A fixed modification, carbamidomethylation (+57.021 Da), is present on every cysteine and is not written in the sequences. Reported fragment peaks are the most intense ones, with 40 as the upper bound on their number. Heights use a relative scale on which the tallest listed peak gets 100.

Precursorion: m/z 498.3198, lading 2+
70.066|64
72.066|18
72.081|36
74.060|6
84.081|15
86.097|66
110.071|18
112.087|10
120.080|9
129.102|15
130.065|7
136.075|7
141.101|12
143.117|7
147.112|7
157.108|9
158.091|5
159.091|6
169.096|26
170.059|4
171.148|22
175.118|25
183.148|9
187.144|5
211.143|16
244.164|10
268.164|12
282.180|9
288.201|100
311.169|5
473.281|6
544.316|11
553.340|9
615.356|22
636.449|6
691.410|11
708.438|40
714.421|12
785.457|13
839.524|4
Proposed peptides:
1) RPLLLDLR (0.90)
PTMs: none
Chemical formula: C45H82N14O11
Theoretical neutral mass: 994.6287 Da
Species: Nitrospira moscoviensis
Observed mass: 994.625 Da
Residues the ladder does not order: P2-D6
Peak annotations:
288.201: y2
86.097: imm. L/I
70.066: imm. P
708.438: b6
175.118: y1
211.143: PL internal
691.410: b6-NH3
112.087: imm. R-NH3
183.148: PL-CO internal
157.108: y1-H2O
158.091: y1-NH3
839.524: y7

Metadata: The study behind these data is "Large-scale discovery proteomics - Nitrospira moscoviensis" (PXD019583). In terms of species, the sample is from Nitrospira moscoviensis. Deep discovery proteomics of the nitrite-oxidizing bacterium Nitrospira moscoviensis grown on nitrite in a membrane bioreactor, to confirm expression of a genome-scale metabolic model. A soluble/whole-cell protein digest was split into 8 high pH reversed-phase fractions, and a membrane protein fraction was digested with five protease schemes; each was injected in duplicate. Experimental condition: run type: fraction series; strain: M-1; genome: NZ_CP011801.1; material: cells; medium: NOB mineral salts medium with nitrite; setting: membrane bioreactor, steady state; extract: soluble protein fraction, high pH reversed-phase fractionated; fraction: high pH fraction 6. The proteins were cleaved with trypsin. The instrument was Q Exactive.